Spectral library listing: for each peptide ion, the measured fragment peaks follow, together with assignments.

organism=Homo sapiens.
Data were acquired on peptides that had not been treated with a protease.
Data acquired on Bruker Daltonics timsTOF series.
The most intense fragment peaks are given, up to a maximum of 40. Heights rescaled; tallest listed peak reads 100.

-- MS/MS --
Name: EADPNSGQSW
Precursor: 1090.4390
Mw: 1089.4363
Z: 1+
1. 348.067	6.6
2. 373.177	5.4
3. 396.136	4.5
4. 484.215	8.9 [internal PNSGQ]
5. 510.241	5.7
6. 555.223	4.1
7. 564.244	8.1 [y5]
8. 570.238	5.1
9. 578.244	5.0
10. 596.212	12.4
11. 599.234	5.9
12. 608.216	5.5
13. 614.234	16.2 [b6]
14. 671.259	25.8 [b7]
15. 679.278	5.0
16. 688.272	5.1
17. 728.197	3.5
18. 739.315	7.8
19. 758.302	9.4 [y7-17]
20. 764.284	6.6
21. 767.273	3.6
22. 775.328	100.0 [y7]
23. 781.306	19.8 [b8-18]
24. 782.290	5.4 [b8-17]
25. 799.318	71.1 [b8]
26. 827.329	3.8
27. 832.289	3.7
28. 841.316	6.2
29. 868.342	21.9 [b9-18]
30. 873.338	3.5 [y8-17]
31. 886.349	40.5 [b9]
32. 890.358	33.3 [y8]
33. 963.259	3.6
34. 992.411	3.8
35. 994.311	3.7
36. 1038.386	7.7
37. 1054.432	10.1
38. 1056.370	3.8
39. 1072.419	7.5 [parent-18]
40. 1073.402	20.3 [parent-17]
Est. probability: 0.99

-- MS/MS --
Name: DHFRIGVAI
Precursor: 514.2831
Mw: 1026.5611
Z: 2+
1. 253.090	5.8 [b2]
2. 335.195	4.7
3. 364.182	6.2
4. 379.217	6.6
5. 400.156	7.7 [b3]
6. 545.349	8.0
7. 556.260	8.3 [b4]
8. 570.308	8.4
9. 581.333	5.1
10. 623.344	8.3
11. 628.409	24.6 [y6]
12. 641.376	25.5
13. 644.379	7.5
14. 652.328	5.0 [b5-17]
15. 662.386	9.5
16. 669.377	38.0
17. 682.409	9.0
18. 686.370	7.3
19. 709.338	7.4 [b6-17]
20. 710.403	8.8
21. 712.438	29.3
22. 726.359	30.8 [b6]
23. 775.478	100.0 [y7]
24. 780.434	6.2
25. 783.504	17.7
26. 785.427	12.8
27. 797.435	42.2 [a7]
28. 807.407	7.0 [b7-18]
29. 825.434	46.5 [b7]
30. 851.511	7.8
31. 868.471	22.6 [a8]
32. 870.487	4.8
33. 879.514	8.9
34. 896.469	30.4 [b8]
35. 898.500	4.7
36. 912.532	8.6 [y8]
37. 914.489	7.9
38. 1009.535	8.8
39. 1027.558	31.8 [parent]
40. 1291.714	6.8
Est. probability: 0.99

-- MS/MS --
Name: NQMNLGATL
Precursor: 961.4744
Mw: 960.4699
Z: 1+
1. 243.105	22.3 [b2]
2. 326.158	12.8
3. 343.178	13.9
4. 356.178	16.8
5. 357.112	16.0
6. 374.141	34.4 [b3]
7. 384.134	24.7
8. 426.162	11.8
9. 442.167	11.9
10. 453.147	21.2
11. 460.201	19.8
12. 470.223	13.4
13. 471.164	24.8 [b4-17]
14. 472.177	13.1
15. 488.187	59.2 [b4]
16. 494.218	17.5
17. 528.228	12.9
18. 542.230	14.7
19. 567.216	18.7
20. 570.311	32.7 [y6-18]
21. 573.279	16.5 [a5]
22. 582.278	13.7
23. 584.257	30.7 [b5-17]
24. 588.310	16.0 [y6]
25. 601.274	100.0 [b5]
26. 624.249	11.5
27. 625.257	30.2
28. 641.272	27.8 [b6-17]
29. 682.260	12.2
30. 695.268	43.1
31. 701.346	23.3 [y7-18]
32. 712.295	20.9 [b7-17]
33. 719.372	12.5 [y7]
34. 729.323	27.4 [b7]
35. 812.367	18.8 [b8-18]
36. 814.374	18.8
37. 830.385	17.8 [b8]
38. 926.423	19.6
39. 943.455	29.7 [parent-18]
40. 945.526	14.0
Est. probability: 0.99

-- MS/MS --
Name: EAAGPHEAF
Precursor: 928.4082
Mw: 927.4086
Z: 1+
1. 364.160	7.5 [internal PHE]
2. 366.132	2.6
3. 411.138	3.1
4. 427.162	5.3
5. 435.192	4.0 [internal PHEA]
6. 447.189	2.8
7. 476.202	2.9
8. 492.214	12.4
9. 500.221	3.1
10. 503.217	10.4 [y4]
11. 515.245	2.6
12. 517.260	5.1
13. 535.257	12.3 [a6]
14. 545.241	13.9 [b6-18]
15. 547.243	3.2
16. 563.254	49.6 [b6]
17. 600.272	24.8 [y5]
18. 619.257	3.4
19. 639.286	5.6 [y6-18]
20. 646.299	3.3
21. 647.285	8.7
22. 657.294	26.4 [y6]
23. 664.304	19.1 [a7]
24. 674.284	18.3 [b7-18]
25. 679.216	3.1
26. 692.294	94.9 [b7]
27. 710.320	2.8 [y7-18]
28. 728.328	28.8 [y7]
29. 735.336	14.4 [a8]
30. 741.289	2.7
31. 745.323	12.9 [b8-18]
32. 763.334	58.1 [b8]
33. 781.348	5.8 [y8-18]
34. 799.369	8.0 [y8]
35. 840.399	4.2
36. 850.383	3.2
37. 882.435	3.6
38. 892.389	5.3
39. 910.399	100.0 [parent-18]
40. 930.441	38.7
Est. probability: 0.99

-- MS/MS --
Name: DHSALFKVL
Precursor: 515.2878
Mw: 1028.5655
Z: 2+
1. 276.156	13.5
2. 284.153	10.5
3. 340.120	16.3 [b3]
4. 383.190	11.7
5. 393.150	9.7 [b4-18]
6. 411.156	39.9 [b4]
7. 449.732	12.0 [b8^2]
8. 509.767	10.0
9. 513.572	10.2
10. 524.238	69.8 [b5]
11. 559.350	13.8
12. 605.298	15.2
13. 617.321	9.3
14. 619.412	11.2 [y5]
15. 626.301	20.5
16. 633.308	11.0
17. 643.316	24.2 [a6]
18. 646.390	49.6
19. 653.295	29.2 [b6-18]
20. 671.307	100.0 [b6]
21. 688.336	19.1
22. 716.354	10.8
23. 771.336	9.5
24. 777.476	33.9 [y7]
25. 781.408	15.1
26. 787.288	22.4
27. 799.404	47.3 [b7]
28. 817.427	9.3
29. 852.444	9.3
30. 880.483	21.0
31. 957.456	18.9
32. 991.492	19.2
33. 993.512	20.9
34. 1011.518	62.1
35. 1029.566	61.5 [parent]
36. 1031.564	16.1
37. 1091.626	10.2
38. 1135.432	17.3
39. 1255.749	18.3
40. 1331.618	16.1
Est. probability: 0.99